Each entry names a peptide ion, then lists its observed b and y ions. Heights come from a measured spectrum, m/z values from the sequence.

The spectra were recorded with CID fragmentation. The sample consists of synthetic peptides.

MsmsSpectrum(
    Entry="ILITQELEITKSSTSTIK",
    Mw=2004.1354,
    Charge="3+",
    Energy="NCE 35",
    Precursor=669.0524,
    ms2=[(181.126,1,"y3++"),(227.175,5,"b2+"),(260.197,1,"y2+"),(275.166,1,"y5++"),(340.259,2,"b3+"),(361.245,1,"y3+"),(362.198,1,"y7++"),(426.245,1,"y8++"),(441.307,2,"b4+"),(448.277,1,"y4+"),(476.769,1,"y9++"),(533.311,4,"y10++"),(549.324,1,"y5+"),(569.366,1,"b5+"),(597.832,4,"y11++"),(636.356,4,"y6+"),(654.374,5,"y12++"),(685.401,1,"b12++"),(698.408,2,"b6+"),(718.896,5,"y13++"),(723.388,2,"y7+"),(728.917,1,"b13++"),(782.925,9,"y14++"),(811.492,1,"b7+"),(822.956,4,"b15++"),(833.449,38,"y15++"),(851.483,1,"y8+"),(873.480,1,"b16++"),(889.991,100,"y16++"),(930.022,1,"b17++"),(940.535,1,"b8+"),(946.533,9,"y17++"),(952.531,1,"y9+"),(1053.619,1,"b9+"),(1065.615,1,"y10+"),(1154.667,1,"b10+"),(1194.658,1,"y11+"),(1307.742,1,"y12+")]
)

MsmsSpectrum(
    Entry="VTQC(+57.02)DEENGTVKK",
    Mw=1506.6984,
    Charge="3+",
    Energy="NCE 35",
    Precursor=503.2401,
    ms2=[(147.113,1,"y1+"),(201.123,19,"b2+"),(238.166,1,"y4++"),(266.676,5,"y5++"),(275.208,1,"y2+"),(323.698,4,"y6++"),(329.182,1,"b3+"),(374.276,2,"y3+"),(388.219,3,"y7++"),(475.324,2,"y4+"),(489.213,2,"b4+"),(532.345,5,"y5+"),(590.269,22,"y10++"),(604.240,4,"b5+"),(646.388,91,"y6+"),(654.298,100,"y11++"),(681.304,1,"b12++"),(704.822,72,"y12++"),(733.282,3,"b6+"),(775.431,1,"y7+"),(862.325,2,"b7+"),(904.473,1,"y8+"),(976.368,1,"b8+"),(1019.500,1,"y9+"),(1033.389,1,"b9+"),(1134.437,1,"b10+"),(1179.531,1,"y10+"),(1233.505,1,"b11+")]
)

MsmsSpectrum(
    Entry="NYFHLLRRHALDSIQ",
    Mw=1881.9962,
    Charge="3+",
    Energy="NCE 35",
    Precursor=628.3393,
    ms2=[(260.160,1,"y2+"),(278.114,1,"b2+"),(347.193,1,"y3+"),(392.203,1,"y7++"),(425.182,1,"b3+"),(462.219,1,"y4+"),(470.254,1,"y8++"),(472.759,1,"b7++"),(548.305,1,"y9++"),(550.809,1,"b8++"),(562.241,1,"b4+"),(575.304,1,"y5+"),(604.847,1,"y10++"),(619.339,2,"b9++"),(646.341,1,"y6+"),(654.857,1,"b10++"),(661.389,1,"y11++"),(675.325,1,"b5+"),(711.399,1,"b11++"),(729.918,4,"y12++"),(768.913,7,"b12++"),(783.400,1,"y7+"),(788.409,1,"b6+"),(803.452,23,"y13++"),(812.429,11,"b13++"),(868.971,100,"b14++"),(884.984,1,"y14++"),(939.501,1,"y8+"),(944.510,1,"b7+"),(1100.611,1,"b8+")]
)

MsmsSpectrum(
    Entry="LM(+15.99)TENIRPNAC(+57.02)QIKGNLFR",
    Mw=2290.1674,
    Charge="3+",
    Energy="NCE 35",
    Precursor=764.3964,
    ms2=[(261.127,2,"b2+"),(275.161,1,"y4++"),(322.187,1,"y2+"),(362.174,1,"b3+"),(424.261,2,"y7++"),(435.271,3,"y3+"),(437.726,1,"b7++"),(486.253,1,"b8++"),(488.290,3,"y8++"),(491.217,2,"b4+"),(543.274,3,"b9++"),(549.314,3,"y4+"),(568.306,3,"y9++"),(605.260,3,"b5+"),(606.336,20,"y5+"),(658.808,10,"b11++"),(660.846,2,"y11++"),(709.372,19,"y12++"),(718.344,7,"b6+"),(722.837,17,"b12++"),(734.431,31,"y6+"),(779.379,6,"b13++"),(787.423,14,"y13++"),(843.427,5,"b14++"),(843.965,5,"y14++"),(847.515,9,"y7+"),(871.937,6,"b15++"),(874.445,7,"b7+"),(900.986,20,"y15++"),(928.959,4,"b16++"),(965.507,18,"y16++"),(971.498,3,"b8+"),(975.573,5,"y8+"),(985.501,4,"b17++"),(1016.031,100,"y17++"),(1059.035,5,"b18++"),(1085.541,2,"b9+"),(1089.549,11,"y18++"),(1135.604,2,"y9+"),(1156.578,3,"b10+"),(1206.641,1,"y10+"),(1316.609,3,"b11+"),(1320.684,1,"y11+"),(1417.737,1,"y12+"),(1444.667,1,"b12+"),(1557.751,2,"b13+"),(1573.838,1,"y13+"),(1685.846,1,"b14+")]
)

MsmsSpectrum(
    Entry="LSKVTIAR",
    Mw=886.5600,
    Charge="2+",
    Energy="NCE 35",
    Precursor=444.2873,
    ms2=[(175.119,3,"y1+"),(201.123,4,"b2+"),(246.156,4,"y2+"),(280.182,1,"y5++"),(321.713,1,"b6++"),(329.218,15,"b3+"),(344.229,98,"y6++"),(357.231,1,"b7++"),(359.240,11,"y3+"),(387.745,49,"y7++"),(428.287,38,"b4+"),(460.288,87,"y4+"),(529.334,4,"b5+"),(559.356,100,"y5+"),(642.419,2,"b6+"),(687.451,25,"y6+"),(713.456,4,"b7+"),(774.483,7,"y7+")]
)

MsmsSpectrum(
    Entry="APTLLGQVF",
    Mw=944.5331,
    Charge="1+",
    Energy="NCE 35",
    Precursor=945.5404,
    ms2=[(265.155,1,"y2+"),(270.145,1,"b3+"),(383.229,3,"b4+"),(393.213,1,"y3+"),(450.235,2,"y4+"),(496.313,15,"b5+"),(553.334,7,"b6+"),(563.319,4,"y5+"),(676.403,5,"y6+"),(681.393,40,"b7+"),(777.451,2,"y7+"),(780.461,100,"b8+"),(874.503,2,"y8+")]
)

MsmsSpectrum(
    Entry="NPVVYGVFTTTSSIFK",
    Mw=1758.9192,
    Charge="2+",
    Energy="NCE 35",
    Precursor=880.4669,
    ms2=[(294.181,16,"y2+"),(311.171,16,"b3+"),(407.265,7,"y3+"),(410.240,29,"b4+"),(494.297,16,"y4+"),(516.274,1,"y9++"),(565.808,1,"y10++"),(573.303,16,"b5+"),(581.329,16,"y5+"),(594.319,1,"y11++"),(630.325,15,"b6+"),(675.851,2,"y12++"),(682.377,20,"y6+"),(725.385,1,"y13++"),(729.393,42,"b7+"),(774.919,15,"y14++"),(783.425,24,"y7+"),(823.445,25,"y15++"),(884.472,1,"y8+"),(977.509,16,"b9+"),(1031.541,85,"y9+"),(1078.557,5,"b10+"),(1130.609,24,"y10+"),(1179.604,5,"b11+"),(1187.631,82,"y11+"),(1266.636,7,"b12+"),(1350.694,100,"y12+"),(1353.668,4,"b13+"),(1449.762,40,"y13+"),(1466.753,3,"b14+"),(1548.831,2,"y14+"),(1613.821,4,"b15+")]
)

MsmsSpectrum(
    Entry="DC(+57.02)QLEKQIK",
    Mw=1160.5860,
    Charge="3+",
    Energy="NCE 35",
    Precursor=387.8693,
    ms2=[(130.602,6,"y2++"),(147.113,9,"y1+"),(194.631,1,"y3++"),(260.197,11,"y2+"),(276.065,32,"b2+"),(379.742,82,"y6++"),(388.255,1,"y3+"),(404.123,6,"b3+"),(443.771,100,"y7++"),(451.705,7,"b7++"),(516.350,9,"y4+"),(517.208,12,"b4+"),(523.787,64,"y8++"),(645.393,2,"y5+"),(646.250,5,"b5+"),(758.477,1,"y6+"),(774.345,1,"b6+"),(886.536,1,"y7+"),(902.404,3,"b7+")]
)

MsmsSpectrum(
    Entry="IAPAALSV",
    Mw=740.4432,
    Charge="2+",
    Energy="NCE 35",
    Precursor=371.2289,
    ms2=[(118.086,1,"y1+"),(185.128,72,"b2+"),(205.118,6,"y2+"),(282.181,2,"b3+"),(318.202,5,"y3+"),(353.218,74,"b4+"),(389.239,6,"y4+"),(424.255,4,"b5+"),(460.277,1,"y5+"),(537.340,6,"b6+"),(557.329,100,"y6+"),(624.372,4,"b7+"),(628.366,2,"y7+")]
)

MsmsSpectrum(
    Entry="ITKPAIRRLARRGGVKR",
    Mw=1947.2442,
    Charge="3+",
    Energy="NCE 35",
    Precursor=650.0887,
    ms2=[(175.119,1,"y1+"),(215.139,1,"b2+"),(230.156,1,"y4++"),(303.214,1,"y2+"),(336.717,2,"y6++"),(343.234,1,"b3+"),(390.758,1,"b7++"),(402.282,1,"y3+"),(414.767,1,"y7++"),(440.287,1,"b4+"),(450.286,1,"y8++"),(459.304,1,"y4+"),(468.809,1,"b8++"),(506.828,3,"y9++"),(511.324,1,"b5+"),(516.325,11,"y5+"),(560.869,1,"b10++"),(584.879,3,"y10++"),(624.408,31,"b6+"),(638.920,100,"b11++"),(662.929,1,"y11++"),(672.426,4,"y6+"),(716.970,4,"b12++"),(745.481,1,"b13++"),(754.990,1,"y13++"),(773.992,2,"b14++"),(780.509,3,"b7+"),(803.516,7,"y14++"),(823.526,3,"b15++"),(828.527,1,"y7+"),(867.564,5,"y15++"),(887.574,68,"b16++"),(899.565,1,"y8+"),(936.610,3,"b8+"),(1012.649,1,"y9+"),(1049.694,1,"b9+"),(1120.731,1,"b10+"),(1168.750,1,"y10+"),(1276.832,1,"b11+")]
)

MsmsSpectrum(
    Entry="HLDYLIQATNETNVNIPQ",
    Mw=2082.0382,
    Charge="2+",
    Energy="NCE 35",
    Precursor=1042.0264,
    ms2=[(357.213,1,"y3+"),(471.256,2,"y4+"),(529.241,1,"b4+"),(570.325,1,"y5+"),(585.301,1,"b10++"),(642.325,2,"b5+"),(684.367,1,"y6+"),(700.346,1,"b12++"),(755.409,9,"b6+"),(757.368,1,"b13++"),(785.415,2,"y7+"),(863.923,2,"b15++"),(883.467,7,"b7+"),(914.458,2,"y8+"),(920.465,21,"b16++"),(954.504,9,"b8+"),(968.992,5,"b17++"),(1028.501,4,"y9+"),(1055.552,4,"b9+"),(1129.548,4,"y10+"),(1169.595,1,"b10+"),(1200.585,4,"y11+"),(1298.638,7,"b11+"),(1328.644,7,"y12+"),(1399.685,3,"b12+"),(1441.728,2,"y13+"),(1513.728,3,"b13+"),(1554.812,1,"y14+"),(1612.797,13,"b14+"),(1726.839,5,"b15+"),(1839.924,100,"b16+")]
)

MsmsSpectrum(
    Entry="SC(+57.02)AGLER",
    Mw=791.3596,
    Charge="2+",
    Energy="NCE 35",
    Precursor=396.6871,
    ms2=[(175.119,3,"y1+"),(248.070,40,"b2+"),(273.156,1,"y5++"),(304.162,6,"y2+"),(319.107,15,"b3+"),(353.171,8,"y6++"),(376.129,3,"b4+"),(417.246,3,"y3+"),(474.267,40,"y4+"),(489.213,3,"b5+"),(545.304,100,"y5+"),(618.255,2,"b6+"),(705.335,1,"y6+")]
)

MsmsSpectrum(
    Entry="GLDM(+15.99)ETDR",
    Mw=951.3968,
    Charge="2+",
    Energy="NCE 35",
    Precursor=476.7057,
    ms2=[(171.113,10,"b2+"),(175.119,4,"y1+"),(286.140,8,"b3+"),(290.146,6,"y2+"),(334.139,3,"y5++"),(391.194,12,"y3+"),(391.653,100,"y6++"),(433.175,8,"b4+"),(448.195,7,"y7++"),(520.236,22,"y4+"),(562.218,6,"b5+"),(663.265,3,"b6+"),(667.272,18,"y5+"),(778.292,3,"b7+"),(782.299,66,"y6+"),(895.383,1,"y7+")]
)

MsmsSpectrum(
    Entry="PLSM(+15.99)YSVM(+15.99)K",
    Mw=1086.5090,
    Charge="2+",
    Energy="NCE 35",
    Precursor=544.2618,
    ms2=[(211.144,20,"b2+"),(294.148,8,"y2+"),(298.176,6,"b3+"),(322.160,1,"y5++"),(393.217,3,"y3+"),(439.193,5,"y7++"),(445.212,6,"b4+"),(480.249,19,"y4+"),(495.735,5,"y8++"),(608.275,6,"b5+"),(643.312,15,"y5+"),(695.307,3,"b6+"),(790.347,9,"y6+"),(794.375,5,"b7+"),(877.379,100,"y7+"),(941.411,7,"b8+"),(990.463,13,"y8+")]
)